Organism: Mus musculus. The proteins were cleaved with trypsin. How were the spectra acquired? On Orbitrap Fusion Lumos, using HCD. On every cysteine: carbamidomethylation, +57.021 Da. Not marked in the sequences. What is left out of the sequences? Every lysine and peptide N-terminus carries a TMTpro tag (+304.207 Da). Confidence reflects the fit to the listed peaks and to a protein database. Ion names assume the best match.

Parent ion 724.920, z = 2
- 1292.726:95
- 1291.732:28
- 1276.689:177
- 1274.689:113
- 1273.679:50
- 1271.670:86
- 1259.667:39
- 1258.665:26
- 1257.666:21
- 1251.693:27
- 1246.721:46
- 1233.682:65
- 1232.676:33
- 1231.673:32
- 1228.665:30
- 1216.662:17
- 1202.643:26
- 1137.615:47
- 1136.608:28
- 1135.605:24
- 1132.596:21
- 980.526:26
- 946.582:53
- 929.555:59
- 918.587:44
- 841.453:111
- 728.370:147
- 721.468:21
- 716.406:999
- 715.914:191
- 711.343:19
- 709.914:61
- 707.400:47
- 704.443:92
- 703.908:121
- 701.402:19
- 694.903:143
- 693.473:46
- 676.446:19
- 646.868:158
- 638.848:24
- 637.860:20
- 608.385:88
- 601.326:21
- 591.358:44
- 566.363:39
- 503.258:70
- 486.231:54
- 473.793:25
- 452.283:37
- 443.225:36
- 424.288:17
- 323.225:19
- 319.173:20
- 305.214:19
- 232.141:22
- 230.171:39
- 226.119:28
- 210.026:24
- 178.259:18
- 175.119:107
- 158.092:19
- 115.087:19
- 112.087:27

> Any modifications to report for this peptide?
No, none.

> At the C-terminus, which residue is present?
Residue: arginine (R).

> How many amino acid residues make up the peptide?
Length: 10 residues.

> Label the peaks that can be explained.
[(716.406, "precursor-NH3++"), (715.914, "precursor-H2O++"), (728.370, "y7+"), (841.453, "y8+"), (175.119, "y1+"), (704.443, "b3-NH3+"), (608.385, "b2+"), (503.258, "y5+"), (929.555, "b5-NH3+"), (486.231, "y5-NH3+"), (946.582, "b5+"), (693.473, "a3+"), (918.587, "a5+"), (591.358, "b2-NH3+"), (452.283, "b1+"), (226.119, "internal PQ"), (112.087, "imm R-NH3"), (980.526, "y9-NH3+"), (473.793, "b5++"), (232.141, "y2+"), (721.468, "b3+"), (637.860, "b9++"), (319.173, "y3+"), (305.214, "whole tag"), (158.092, "y1-NH3+"), (711.343, "y7-NH3+"), (424.288, "a1+")]

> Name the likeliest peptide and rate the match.
FRLPQPSSGR, 99%

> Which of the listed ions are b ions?
b1, b2, b3, b5 and b9.

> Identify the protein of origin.
NADH dehydrogenase [ubiquinone] flavoprotein 3, mitochondrial (Ndufv3, Q8BK30), residues 90 to 99.